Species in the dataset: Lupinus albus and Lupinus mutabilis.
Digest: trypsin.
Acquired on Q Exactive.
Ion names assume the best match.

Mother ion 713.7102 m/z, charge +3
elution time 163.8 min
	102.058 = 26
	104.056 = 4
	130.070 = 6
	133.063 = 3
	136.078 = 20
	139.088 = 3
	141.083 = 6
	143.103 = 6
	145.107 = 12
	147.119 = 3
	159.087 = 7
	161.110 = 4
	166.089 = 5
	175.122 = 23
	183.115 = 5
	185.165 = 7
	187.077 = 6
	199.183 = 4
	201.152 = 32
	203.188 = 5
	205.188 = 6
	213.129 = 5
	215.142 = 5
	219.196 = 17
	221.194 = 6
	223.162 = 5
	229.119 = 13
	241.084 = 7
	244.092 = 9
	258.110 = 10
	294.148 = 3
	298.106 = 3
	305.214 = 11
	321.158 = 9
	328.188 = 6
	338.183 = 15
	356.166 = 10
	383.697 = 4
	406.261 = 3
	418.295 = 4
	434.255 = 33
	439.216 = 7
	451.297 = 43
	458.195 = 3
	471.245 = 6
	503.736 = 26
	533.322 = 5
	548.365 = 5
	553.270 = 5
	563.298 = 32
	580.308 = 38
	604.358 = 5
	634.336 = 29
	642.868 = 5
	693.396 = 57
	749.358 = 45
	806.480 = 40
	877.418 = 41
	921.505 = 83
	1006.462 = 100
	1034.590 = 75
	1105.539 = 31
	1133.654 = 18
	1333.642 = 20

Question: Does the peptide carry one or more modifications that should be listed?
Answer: Yes, namely an iTRAQ 8-plex tag on the N-terminus.

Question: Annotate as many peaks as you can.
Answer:
| m/z | ion |
|---|---|
| 136.078 | imm Y |
| 175.122 | y1 |
| 229.119 | internal EV |
| 244.092 | internal DQ |
| 258.110 | internal QE |
| 305.214 | tag ion |
| 321.158 | y2-NH3 |
| 328.188 | internal VLD |
| 338.183 | y2 |
| 406.261 | a1 |
| 434.255 | b1 |
| 471.245 | internal DILE |
| 563.298 | b2 |
| 580.308 | y4 |
| 634.336 | b3 |
| 693.396 | y5 |
| 749.358 | b4 |
| 806.480 | y6 |
| 877.418 | b5 |
| 921.505 | y7 |
| 1006.462 | b6 |
| 1034.590 | y8 |
| 1105.539 | b7 |
| 1133.654 | y9 |
| 1333.642 | b9 |

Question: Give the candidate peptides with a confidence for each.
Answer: (itraq8)-EEADQEVLDILELYR 0.99

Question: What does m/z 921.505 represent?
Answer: The annotation at m/z 921.505 is y7, which stands for the last 7 residues (DILELYR), charge 1+.

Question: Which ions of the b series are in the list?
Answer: b1, b2, b3, b4, b5, b6, b7 and b9.

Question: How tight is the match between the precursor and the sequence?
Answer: Error in ppm: +1.8 (calculated m/z 713.7089).